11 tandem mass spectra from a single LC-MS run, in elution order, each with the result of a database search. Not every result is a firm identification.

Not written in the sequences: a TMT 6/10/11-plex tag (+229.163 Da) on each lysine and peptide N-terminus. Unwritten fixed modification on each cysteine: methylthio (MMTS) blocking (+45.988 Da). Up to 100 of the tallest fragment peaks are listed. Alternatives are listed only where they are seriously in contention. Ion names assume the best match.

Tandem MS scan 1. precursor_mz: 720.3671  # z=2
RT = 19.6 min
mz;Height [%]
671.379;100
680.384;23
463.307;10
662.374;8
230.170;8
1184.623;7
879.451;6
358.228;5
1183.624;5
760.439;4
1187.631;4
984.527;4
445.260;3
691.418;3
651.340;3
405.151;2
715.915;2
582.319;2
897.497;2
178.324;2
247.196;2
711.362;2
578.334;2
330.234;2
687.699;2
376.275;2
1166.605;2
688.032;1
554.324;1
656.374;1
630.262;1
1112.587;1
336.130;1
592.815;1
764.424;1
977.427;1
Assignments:
* 230.170 = tag ion
* 330.234 = a1
* 358.228 = b1
* 376.275 = y1
* 445.260 = b2
* 463.307 = y2
* 554.324 = a3
* 578.334 = y3
* 582.319 = b3
* 651.340 = b4-H3PO4
* 671.379 = p-H3PO4^2
* 691.418 = y4
* 711.362 = p-H2O^2
* 760.439 = y5-H3PO4
* 764.424 = b5-H3PO4
* 879.451 = b6-H3PO4
* 897.497 = y6-H3PO4
* 977.427 = b6
* 984.527 = y7-H3PO4
Suggested sequence: QSHS(+79.97)LDSK
How sure: 0.99
Runners-up: none

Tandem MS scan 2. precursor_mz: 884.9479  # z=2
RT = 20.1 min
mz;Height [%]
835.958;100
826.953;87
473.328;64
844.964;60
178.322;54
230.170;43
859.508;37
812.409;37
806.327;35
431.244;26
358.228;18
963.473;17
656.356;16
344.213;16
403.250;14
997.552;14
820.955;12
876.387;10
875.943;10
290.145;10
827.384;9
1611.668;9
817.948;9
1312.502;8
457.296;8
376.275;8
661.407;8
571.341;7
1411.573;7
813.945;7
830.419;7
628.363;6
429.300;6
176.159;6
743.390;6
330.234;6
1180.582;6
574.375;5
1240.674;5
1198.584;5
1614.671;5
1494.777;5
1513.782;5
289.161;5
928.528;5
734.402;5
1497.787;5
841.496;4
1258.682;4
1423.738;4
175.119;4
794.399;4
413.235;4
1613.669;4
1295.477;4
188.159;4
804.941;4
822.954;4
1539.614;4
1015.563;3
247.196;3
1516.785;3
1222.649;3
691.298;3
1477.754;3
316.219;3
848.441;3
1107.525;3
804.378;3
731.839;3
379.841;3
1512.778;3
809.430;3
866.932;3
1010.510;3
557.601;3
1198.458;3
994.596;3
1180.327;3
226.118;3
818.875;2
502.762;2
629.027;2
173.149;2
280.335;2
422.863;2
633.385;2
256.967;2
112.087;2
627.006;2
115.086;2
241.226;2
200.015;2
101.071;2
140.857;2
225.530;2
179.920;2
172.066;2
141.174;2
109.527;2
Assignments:
* 101.071 = Q immonium
* 230.170 = tag ion
* 316.219 = a1
* 344.213 = b1
* 376.275 = y1
* 403.250 = a2
* 413.235 = b2-H2O
* 431.244 = b2
* 473.328 = y2
* 574.375 = y3
* 628.363 = a4
* 656.356 = b4
* 661.407 = y4
* 743.390 = b5
* 812.409 = b6-H3PO4
* 835.958 = p-H3PO4^2
* 841.496 = y6-H2O
* 859.508 = y6
* 875.943 = p-H2O^2
* 928.528 = y7-H3PO4
* 1010.510 = b8-H3PO4
* 1015.563 = y8-H3PO4
* 1198.584 = b10-H3PO4
* 1240.674 = y10-H3PO4
Suggested sequence: NSPQSS(+79.97)PTSTPK
How sure: 0.98
Runners-up: none

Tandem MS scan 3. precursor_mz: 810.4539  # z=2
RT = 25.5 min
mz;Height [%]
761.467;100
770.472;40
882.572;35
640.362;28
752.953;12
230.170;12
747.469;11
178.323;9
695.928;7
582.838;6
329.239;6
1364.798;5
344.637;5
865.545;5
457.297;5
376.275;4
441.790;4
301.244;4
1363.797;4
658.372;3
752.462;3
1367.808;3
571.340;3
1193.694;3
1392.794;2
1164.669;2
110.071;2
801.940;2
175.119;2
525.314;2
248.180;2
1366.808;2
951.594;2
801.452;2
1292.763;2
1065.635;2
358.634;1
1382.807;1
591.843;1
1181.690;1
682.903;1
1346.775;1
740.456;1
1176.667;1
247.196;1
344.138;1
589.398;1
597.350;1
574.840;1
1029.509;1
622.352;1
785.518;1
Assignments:
* 230.170 = tag ion
* 301.244 = a1
* 329.239 = b1
* 376.275 = y1
* 441.790 = y6^2
* 457.297 = b2
* 571.340 = b3
* 589.398 = y3
* 597.350 = y9-H3PO4^2
* 640.362 = b4-H3PO4
* 761.467 = p-H3PO4^2
* 785.518 = y5
* 801.452 = p-H2O^2
* 801.940 = p-NH3^2
* 865.545 = y6-NH3
* 882.572 = y6
* 951.594 = y7-H3PO4
* 1065.635 = y8-H3PO4
* 1193.694 = y9-H3PO4
Suggested sequence: VQNS(+79.97)PPVGRK
How sure: 0.99
Runners-up: none

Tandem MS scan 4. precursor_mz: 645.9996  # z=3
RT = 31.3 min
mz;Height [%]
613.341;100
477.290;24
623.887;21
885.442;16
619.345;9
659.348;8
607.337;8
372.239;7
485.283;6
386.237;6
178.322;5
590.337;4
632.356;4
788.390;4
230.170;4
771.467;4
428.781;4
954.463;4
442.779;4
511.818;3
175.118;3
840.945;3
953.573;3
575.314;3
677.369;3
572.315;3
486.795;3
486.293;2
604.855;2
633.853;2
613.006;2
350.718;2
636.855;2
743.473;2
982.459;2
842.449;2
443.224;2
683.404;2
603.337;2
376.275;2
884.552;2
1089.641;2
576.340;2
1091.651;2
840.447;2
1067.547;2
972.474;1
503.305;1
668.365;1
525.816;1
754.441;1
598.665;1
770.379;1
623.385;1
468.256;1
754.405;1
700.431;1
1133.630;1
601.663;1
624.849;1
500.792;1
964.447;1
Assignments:
* 175.118 = y1
* 230.170 = tag ion
* 350.718 = b4^2
* 386.237 = b5^2
* 442.779 = b6^2
* 443.224 = y9^2
* 468.256 = y5-NH3
* 477.290 = b7-H3PO4^2
* 485.283 = y5
* 525.816 = b8-H3PO4^2
* 572.315 = y6
* 590.337 = b9-H3PO4^2
* 613.341 = p-H3PO4^3
* 633.853 = b10-H3PO4^2
* 659.348 = y7
* 677.369 = b11-H3PO4^2
* 683.404 = b4-NH3
* 700.431 = b4
* 743.473 = a5
* 754.405 = b13-H3PO4^2
* 754.441 = b5-NH3
* 770.379 = y8-H2O
* 771.467 = b5
* 788.390 = y8
* 884.552 = b6
* 885.442 = y9
* 953.573 = b7-H3PO4
* 954.463 = y10-H3PO4
* 1067.547 = y11-H3PO4
Suggested sequence: RVTNAIS(+79.97)PESSPGVGR
How sure: 0.99
Runners-up: none

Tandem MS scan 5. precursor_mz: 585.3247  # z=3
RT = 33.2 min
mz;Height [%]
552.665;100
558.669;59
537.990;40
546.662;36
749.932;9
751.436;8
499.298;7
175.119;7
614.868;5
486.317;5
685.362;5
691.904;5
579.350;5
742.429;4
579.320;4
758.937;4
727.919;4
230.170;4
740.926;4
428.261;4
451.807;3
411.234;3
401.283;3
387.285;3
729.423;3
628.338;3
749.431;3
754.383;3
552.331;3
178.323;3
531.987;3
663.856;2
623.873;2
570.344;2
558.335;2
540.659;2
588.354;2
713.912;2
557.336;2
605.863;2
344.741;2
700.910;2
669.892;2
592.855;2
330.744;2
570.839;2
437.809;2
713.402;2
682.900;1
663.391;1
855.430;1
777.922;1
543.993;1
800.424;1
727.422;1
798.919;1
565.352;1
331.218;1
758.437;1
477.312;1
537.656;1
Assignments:
* 175.119 = y1
* 230.170 = tag ion
* 331.218 = b1
* 344.741 = b2^2
* 401.283 = b3^2
* 411.234 = y4-NH3
* 428.261 = y4
* 451.807 = b4^2
* 486.317 = b5-H3PO4^2
* 499.298 = y5
* 552.665 = p-H3PO4^3
* 579.320 = p-H2O^3
* 579.350 = b7-H3PO4^2
* 614.868 = b8-H3PO4^2
* 628.338 = y6
* 663.391 = b9-H3PO4^2
* 663.856 = b8^2
* 685.362 = y7
* 691.904 = b10-H3PO4^2
* 754.383 = y8-H3PO4
* 855.430 = y9-H3PO4
Suggested sequence: TKLTS(+79.97)GEAPGVR
How sure: 0.95
Runners-up: none

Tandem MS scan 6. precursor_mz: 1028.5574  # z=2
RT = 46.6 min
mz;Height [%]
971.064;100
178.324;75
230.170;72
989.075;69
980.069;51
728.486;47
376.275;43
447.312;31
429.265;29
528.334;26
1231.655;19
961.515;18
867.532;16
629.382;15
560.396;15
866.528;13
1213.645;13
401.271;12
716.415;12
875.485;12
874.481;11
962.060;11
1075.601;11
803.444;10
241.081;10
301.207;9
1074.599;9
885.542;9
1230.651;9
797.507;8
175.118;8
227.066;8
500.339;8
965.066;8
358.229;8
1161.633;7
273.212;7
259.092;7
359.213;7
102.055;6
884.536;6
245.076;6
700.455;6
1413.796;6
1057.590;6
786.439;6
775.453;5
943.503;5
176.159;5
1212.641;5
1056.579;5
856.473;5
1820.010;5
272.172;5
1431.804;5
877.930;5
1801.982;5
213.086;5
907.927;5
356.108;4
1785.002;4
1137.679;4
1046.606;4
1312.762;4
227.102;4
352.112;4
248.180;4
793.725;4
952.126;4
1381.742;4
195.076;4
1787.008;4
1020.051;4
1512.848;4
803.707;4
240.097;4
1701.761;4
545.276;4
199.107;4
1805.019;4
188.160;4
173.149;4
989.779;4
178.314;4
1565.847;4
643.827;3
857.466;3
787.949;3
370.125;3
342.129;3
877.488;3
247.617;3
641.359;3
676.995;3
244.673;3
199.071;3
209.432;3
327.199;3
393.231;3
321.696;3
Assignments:
* 230.170 = tag ion
* 273.212 = a1
* 301.207 = b1
* 358.229 = b2
* 376.275 = y1
* 401.271 = a3
* 429.265 = b3
* 447.312 = y2
* 500.339 = a4
* 528.334 = b4
* 560.396 = y3
* 629.382 = b5
* 716.415 = b6
* 728.486 = y5
* 775.453 = a7
* 797.507 = y6-H3PO4
* 803.444 = b7
* 856.473 = b8-H2O
* 874.481 = b8
* 875.485 = b8 M+1
* 884.536 = y7-H3PO4
* 943.503 = b9-H2O
* 961.515 = b9
* 1020.051 = p-NH3^2
* 1046.606 = a10
* 1056.579 = b10-H2O
* 1057.590 = b10-H2O M+1
* 1074.599 = b10
* 1075.601 = b10 M+1
* 1161.633 = b11
* 1230.651 = b12-H3PO4
Suggested sequence: AGAVTSSASLSS(+79.97)PALAK
How sure: 0.99
Runners-up: none

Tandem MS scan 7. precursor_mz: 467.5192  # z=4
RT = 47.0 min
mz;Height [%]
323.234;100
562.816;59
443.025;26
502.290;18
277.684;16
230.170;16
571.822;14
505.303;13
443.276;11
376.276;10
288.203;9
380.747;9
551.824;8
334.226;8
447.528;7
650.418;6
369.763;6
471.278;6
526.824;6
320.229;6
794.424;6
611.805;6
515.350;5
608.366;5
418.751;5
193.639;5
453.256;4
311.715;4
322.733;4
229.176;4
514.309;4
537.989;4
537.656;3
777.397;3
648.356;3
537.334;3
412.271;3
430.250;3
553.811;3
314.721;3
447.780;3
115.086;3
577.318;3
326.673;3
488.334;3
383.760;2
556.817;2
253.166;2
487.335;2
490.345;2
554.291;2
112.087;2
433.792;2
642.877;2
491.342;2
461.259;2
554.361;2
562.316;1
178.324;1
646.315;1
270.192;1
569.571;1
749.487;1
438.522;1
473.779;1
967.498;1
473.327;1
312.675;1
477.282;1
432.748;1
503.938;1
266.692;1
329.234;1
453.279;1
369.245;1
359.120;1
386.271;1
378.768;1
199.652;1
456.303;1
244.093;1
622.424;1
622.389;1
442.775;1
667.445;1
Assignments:
* 112.087 = R-NH3 immonium
* 193.639 = b1^2
* 230.170 = tag ion
* 244.093 = int. GAD
* 266.692 = y2^2
* 270.192 = int. LR
* 277.684 = b3-H3PO4^2
* 314.721 = y3-NH3^2
* 323.234 = y3^2
* 326.673 = b3^2
* 334.226 = b4-H3PO4^2
* 359.120 = int. GADD
* 376.276 = y1
* 380.747 = y4^2
* 383.760 = b5-H3PO4^2
* 386.271 = b1
* 412.271 = b6-H3PO4^2
* 432.748 = b5^2
* 443.025 = p-H3PO4^4
* 443.276 = p-H3PO4^4 M+1
* 461.259 = b6^2
* 473.779 = y6^2
* 502.290 = y7^2
* 505.303 = b8-H3PO4^2
* 515.350 = y2-NH3
* 551.824 = y8^2
* 554.291 = b8^2
* 554.361 = b3-H3PO4
* 562.816 = b9-H3PO4^2
* 608.366 = y9^2
* 611.805 = b9^2
* 642.877 = y10-H3PO4^2
* 667.445 = b4-H3PO4
Suggested sequence: RVS(+79.97)LVGADDLRK
How sure: 0.99
Runners-up: none

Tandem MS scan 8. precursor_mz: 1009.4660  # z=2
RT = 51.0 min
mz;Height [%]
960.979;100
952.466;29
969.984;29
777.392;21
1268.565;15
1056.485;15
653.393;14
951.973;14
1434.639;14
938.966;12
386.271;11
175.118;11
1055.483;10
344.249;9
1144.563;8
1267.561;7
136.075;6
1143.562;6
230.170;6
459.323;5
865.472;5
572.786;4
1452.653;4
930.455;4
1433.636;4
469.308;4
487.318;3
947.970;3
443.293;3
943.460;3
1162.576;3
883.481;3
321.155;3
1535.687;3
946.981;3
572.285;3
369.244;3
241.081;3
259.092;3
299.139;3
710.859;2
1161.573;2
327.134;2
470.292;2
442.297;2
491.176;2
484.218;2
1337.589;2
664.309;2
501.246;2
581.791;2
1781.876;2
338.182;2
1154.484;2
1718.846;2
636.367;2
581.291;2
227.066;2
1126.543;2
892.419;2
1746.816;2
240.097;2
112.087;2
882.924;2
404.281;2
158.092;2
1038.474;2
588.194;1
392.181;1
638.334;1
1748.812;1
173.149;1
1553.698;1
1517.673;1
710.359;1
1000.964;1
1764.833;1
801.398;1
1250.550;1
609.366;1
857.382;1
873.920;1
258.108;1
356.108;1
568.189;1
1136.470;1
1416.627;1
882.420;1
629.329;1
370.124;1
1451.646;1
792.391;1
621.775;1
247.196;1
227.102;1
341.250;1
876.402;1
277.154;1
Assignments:
* 112.087 = R-NH3 immonium
* 136.075 = Y immonium
* 158.092 = y1-NH3
* 175.118 = y1
* 230.170 = tag ion
* 321.155 = y2-NH3
* 338.182 = y2
* 386.271 = b1
* 392.181 = int. YDL
* 459.323 = a2
* 469.308 = b2-H2O
* 470.292 = b2-NH3
* 484.218 = y3-NH3
* 487.318 = b2
* 491.176 = int. PDYD
* 501.246 = y3
* 572.285 = b8-H3PO4^2
* 653.393 = b4-H3PO4
* 664.309 = y4
* 710.359 = b10-H3PO4^2
* 710.859 = b10-H3PO4^2 M+1
* 777.392 = y5
* 865.472 = b6-H3PO4
* 892.419 = y6
* 1055.483 = y7
* 1143.562 = b8-H3PO4
* 1144.563 = b8-H3PO4 M+1
* 1267.561 = y9
* 1337.589 = b9-NH3
* 1433.636 = y11-H3PO4
* 1517.673 = b10
Suggested sequence: RTPS(+79.97)PDYDLYYYR
How sure: 0.98
Runners-up: none

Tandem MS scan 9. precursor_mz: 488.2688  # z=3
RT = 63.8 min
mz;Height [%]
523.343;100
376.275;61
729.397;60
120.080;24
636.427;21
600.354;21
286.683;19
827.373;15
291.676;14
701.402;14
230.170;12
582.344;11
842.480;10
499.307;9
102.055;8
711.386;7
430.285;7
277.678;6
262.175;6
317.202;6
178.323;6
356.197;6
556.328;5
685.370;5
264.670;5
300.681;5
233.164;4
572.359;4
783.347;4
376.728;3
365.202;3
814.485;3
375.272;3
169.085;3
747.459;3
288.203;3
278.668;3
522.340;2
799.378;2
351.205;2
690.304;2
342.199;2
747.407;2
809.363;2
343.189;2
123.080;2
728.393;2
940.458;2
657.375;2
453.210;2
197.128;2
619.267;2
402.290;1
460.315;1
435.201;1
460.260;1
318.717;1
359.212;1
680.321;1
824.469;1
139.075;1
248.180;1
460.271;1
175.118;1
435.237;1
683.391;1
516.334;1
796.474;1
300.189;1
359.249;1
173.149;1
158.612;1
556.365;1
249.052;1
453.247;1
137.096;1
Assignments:
* 102.055 = E immonium
* 120.080 = F immonium
* 230.170 = tag ion
* 262.175 = y2^2
* 317.202 = b1
* 318.717 = y3^2
* 359.249 = y1-NH3
* 376.275 = y1
* 402.290 = a2
* 430.285 = b2
* 499.307 = b3-H3PO4
* 523.343 = y2
* 600.354 = b4-H3PO4
* 636.427 = y3
* 680.321 = b4-H2O
* 729.397 = b5-H3PO4
* 747.459 = y4-H2O
* 799.378 = a5
* 809.363 = b5-H2O
* 827.373 = b5
* 842.480 = b6-H3PO4
* 940.458 = b6
Suggested sequence: SLS(+79.97)TELFK
How sure: 0.50
Runners-up: SLS(+79.97)TEIFK, 0.50
The I/L forms fit the peaks equally well.

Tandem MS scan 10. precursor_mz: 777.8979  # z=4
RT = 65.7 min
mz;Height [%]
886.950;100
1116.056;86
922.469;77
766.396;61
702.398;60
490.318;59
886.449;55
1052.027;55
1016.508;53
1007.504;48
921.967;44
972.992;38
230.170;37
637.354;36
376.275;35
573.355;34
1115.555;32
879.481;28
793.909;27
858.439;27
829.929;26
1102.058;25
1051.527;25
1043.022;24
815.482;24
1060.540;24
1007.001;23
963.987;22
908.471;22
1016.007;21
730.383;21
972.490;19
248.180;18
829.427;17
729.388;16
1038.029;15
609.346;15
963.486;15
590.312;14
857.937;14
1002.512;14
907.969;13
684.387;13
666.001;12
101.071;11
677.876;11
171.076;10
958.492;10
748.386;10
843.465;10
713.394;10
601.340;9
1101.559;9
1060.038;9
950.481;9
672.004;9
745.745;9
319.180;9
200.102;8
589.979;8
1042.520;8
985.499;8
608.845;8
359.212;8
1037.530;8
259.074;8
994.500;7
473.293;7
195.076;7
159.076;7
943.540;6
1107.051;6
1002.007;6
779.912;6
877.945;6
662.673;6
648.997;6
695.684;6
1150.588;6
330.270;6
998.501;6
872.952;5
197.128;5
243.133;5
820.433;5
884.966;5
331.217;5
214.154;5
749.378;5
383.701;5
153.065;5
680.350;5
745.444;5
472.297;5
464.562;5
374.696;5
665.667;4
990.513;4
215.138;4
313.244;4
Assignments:
* 101.071 = Q immonium
* 159.076 = int. SA
* 200.102 = int. AQ
* 215.138 = int. LE-CO
* 230.170 = tag ion
* 243.133 = int. LE
* 319.180 = y3^2
* 331.217 = a1
* 359.212 = b1
* 374.696 = y4-H2O^2
* 376.275 = y1
* 383.701 = y4^2
* 472.297 = b2
* 473.293 = y2-NH3
* 490.318 = y2
* 573.355 = y3-CH4SO
* 601.340 = b3
* 637.354 = y3
* 702.398 = y4-CH4SO
* 729.388 = b10^2
* 730.383 = b4
* 748.386 = y4-H2O
* 766.396 = y4
* 793.909 = b11^2
* 815.482 = y5-CH4SO
* 829.427 = b12^2
* 829.929 = b12^2 M+1
* 843.465 = b5
* 857.937 = b13^2
* 858.439 = b13^2 M+1
* 879.481 = y5
* 886.449 = b14^2
* 886.950 = b14^2 M+1
* 921.967 = b15^2
* 922.469 = b15^2 M+1
* 943.540 = y6-CH4SO
* 963.486 = b16-H2O^2
* 963.987 = b16-H2O^2 M+1
* 972.490 = b16^2
* 972.992 = b16^2 M+1
* 990.513 = y6-NH3
* 1007.001 = b17-H2O^2
* 1007.504 = b17-H2O^2 M+1
* 1016.007 = b17^2
* 1042.520 = b18-H2O^2
* 1051.527 = b18^2
* 1052.027 = b18^2 M+1
* 1107.051 = b19-NH3^2
* 1115.555 = b19^2
Suggested sequence: ELEEISERLEEAGGATSAQIEM(+15.99)NK
How sure: 0.99
Runners-up: none

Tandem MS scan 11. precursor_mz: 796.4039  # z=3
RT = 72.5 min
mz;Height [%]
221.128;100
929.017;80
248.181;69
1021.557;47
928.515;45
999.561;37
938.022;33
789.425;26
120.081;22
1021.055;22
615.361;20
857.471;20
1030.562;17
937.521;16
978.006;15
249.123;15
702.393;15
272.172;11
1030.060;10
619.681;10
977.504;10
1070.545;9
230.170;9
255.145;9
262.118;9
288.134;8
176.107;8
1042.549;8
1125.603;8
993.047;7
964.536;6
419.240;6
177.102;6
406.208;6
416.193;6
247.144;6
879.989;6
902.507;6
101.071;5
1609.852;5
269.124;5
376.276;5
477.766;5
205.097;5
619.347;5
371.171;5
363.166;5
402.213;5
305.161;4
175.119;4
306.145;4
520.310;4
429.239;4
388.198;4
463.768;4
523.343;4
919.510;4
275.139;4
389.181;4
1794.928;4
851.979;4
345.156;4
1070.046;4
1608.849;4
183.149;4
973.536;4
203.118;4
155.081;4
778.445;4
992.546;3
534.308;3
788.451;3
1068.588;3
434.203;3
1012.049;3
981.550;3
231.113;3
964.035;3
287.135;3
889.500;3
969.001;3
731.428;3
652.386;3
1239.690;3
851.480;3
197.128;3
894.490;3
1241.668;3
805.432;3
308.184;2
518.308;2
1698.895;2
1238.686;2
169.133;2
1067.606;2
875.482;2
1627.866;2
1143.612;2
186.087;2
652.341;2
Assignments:
* 120.081 = F immonium
* 175.119 = y1
* 230.170 = tag ion
* 255.145 = y2-NH3
* 272.172 = y2
* 308.184 = y5^2
* 402.213 = y3-NH3
* 419.240 = y3
* 518.308 = y4
* 615.361 = y5
* 702.393 = y6
* 789.425 = y7
* 902.507 = y8
* 981.550 = y9-H2O
* 999.561 = y9
* 1068.588 = y10-H3PO4
* 1125.603 = y11-H3PO4
* 1238.686 = y12-H3PO4
* 1239.690 = y12-H3PO4 M+1
Suggested sequence: TFGGAPGFSLGS(+79.97)PLSSPVFPR
How sure: 0.80
Runners-up: TFGGAPGFS(+79.97)LGSPLSSPVFPR, 0.20
Too few site-determining ions to place the modification firmly.

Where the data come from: Organism(s): Mus musculus. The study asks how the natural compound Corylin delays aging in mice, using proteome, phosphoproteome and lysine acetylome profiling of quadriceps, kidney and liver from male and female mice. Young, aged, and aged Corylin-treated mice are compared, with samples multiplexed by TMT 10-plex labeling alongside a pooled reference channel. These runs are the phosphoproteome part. Experimental condition: strain: C57BL/6J; material: quadriceps muscle; extract: TiO2 phosphopeptide enrichment (acetyl-lysine flow-through); sex: female; mixed groups: young, aged, aged + Corylin, pooled reference. Peptides were generated by digestion with trypsin. Run on Orbitrap Fusion Lumos.